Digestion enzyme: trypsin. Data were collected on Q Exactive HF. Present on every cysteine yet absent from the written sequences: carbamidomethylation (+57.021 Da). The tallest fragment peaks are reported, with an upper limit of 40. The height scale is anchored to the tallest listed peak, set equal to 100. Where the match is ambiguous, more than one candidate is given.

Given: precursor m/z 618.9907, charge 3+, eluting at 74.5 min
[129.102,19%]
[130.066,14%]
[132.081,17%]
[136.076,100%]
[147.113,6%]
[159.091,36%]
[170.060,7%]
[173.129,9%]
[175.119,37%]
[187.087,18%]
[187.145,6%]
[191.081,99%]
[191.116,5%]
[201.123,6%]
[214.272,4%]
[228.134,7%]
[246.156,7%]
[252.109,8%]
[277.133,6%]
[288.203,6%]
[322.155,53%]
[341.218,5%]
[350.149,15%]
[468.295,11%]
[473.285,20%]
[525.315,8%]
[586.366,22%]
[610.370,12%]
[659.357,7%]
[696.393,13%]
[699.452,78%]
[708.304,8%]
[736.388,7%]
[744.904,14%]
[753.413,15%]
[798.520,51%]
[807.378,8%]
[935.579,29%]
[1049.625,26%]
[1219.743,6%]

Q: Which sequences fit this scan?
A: {"YWNGDGLNHVLINLAR": "firm"}

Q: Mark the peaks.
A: 136.08 = Imm-Y; 159.09 = Imm-W; 175.12 = y1; 228.13 = internal LN; 246.16 = y2; 252.11 = internal NH; 322.16 = a2; 341.22 = internal LIN; 350.15 = b2; 468.30 = y8(2+); 473.29 = y4; 525.32 = y9(2+); 586.37 = y5; 610.37 = y11(2+); 696.39 = y13(2+); 699.45 = y6; 744.90 = y14-NH3(2+); 753.41 = y14(2+); 798.52 = y7; 935.58 = y8; 1049.63 = y9; 1219.74 = y11

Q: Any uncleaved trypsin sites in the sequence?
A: It has none.

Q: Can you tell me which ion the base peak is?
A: It is Imm-Y at m/z 136.076: the immonium ion of tyrosine.

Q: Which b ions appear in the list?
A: b2.

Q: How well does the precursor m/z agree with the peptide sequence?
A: The theoretical m/z is 618.9918, which gives an error of -1.8 ppm.